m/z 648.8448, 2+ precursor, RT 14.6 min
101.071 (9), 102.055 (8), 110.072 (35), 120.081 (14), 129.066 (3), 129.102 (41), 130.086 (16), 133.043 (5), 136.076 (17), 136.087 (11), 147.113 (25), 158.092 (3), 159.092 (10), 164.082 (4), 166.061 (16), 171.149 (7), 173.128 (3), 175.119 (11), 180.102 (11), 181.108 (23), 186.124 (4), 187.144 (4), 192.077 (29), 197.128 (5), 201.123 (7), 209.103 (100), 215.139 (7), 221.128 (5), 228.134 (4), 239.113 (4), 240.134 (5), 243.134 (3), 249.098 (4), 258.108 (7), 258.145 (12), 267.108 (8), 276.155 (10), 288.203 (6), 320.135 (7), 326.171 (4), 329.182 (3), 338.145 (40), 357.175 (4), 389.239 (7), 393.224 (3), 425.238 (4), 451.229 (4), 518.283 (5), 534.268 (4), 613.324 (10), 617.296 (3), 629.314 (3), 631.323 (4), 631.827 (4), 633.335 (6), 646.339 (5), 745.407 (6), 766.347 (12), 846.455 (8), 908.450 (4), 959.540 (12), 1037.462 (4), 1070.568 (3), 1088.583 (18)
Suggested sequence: AHELTVQELEK
Conf.: 99%
Close rivals: none in contention
PTMs: none
Formula: C56H93N15O20
Precursor mass error: +2.2 ppm
Matched intensity: 71%
Bond coverage: 10 of 10
Ions assigned:
  147.113 y1
  276.155 y2
  389.239 y3
  518.283 y4
  646.339 y5
  745.407 y6
  846.455 y7
  959.540 y8
  1088.583 y9
  613.324 y10 2+
  209.103 b2
  338.145 b3
  451.229 b4
  908.450 b8
  129.102 y1-H2O
  130.086 y1-NH3
  258.145 y2-H2O
  629.314 y5-NH3
  1070.568 y9-H2O
  320.135 b3-H2O
  534.268 b5-H2O
  633.335 b6-H2O
  181.108 a2
  173.128 int(TV-CO)
  187.144 int(LT-CO)
  197.128 int(LT-H2O)
  201.123 int(TV)
  215.139 int(LT)
  228.134 int(VQ)
  239.113 int(HE-CO)
  243.134 int(EL)
  249.098 int(HE-H2O)
  258.108 int(QE)
  267.108 int(HE)
  329.182 int(TVQ)
  357.175 int(VQE)
  101.071 Imm-Q
  102.055 Imm-E
  110.072 Imm-H

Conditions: Digestion was done with trypsin. MS instrument: Q Exactive | fragmentation: HCD.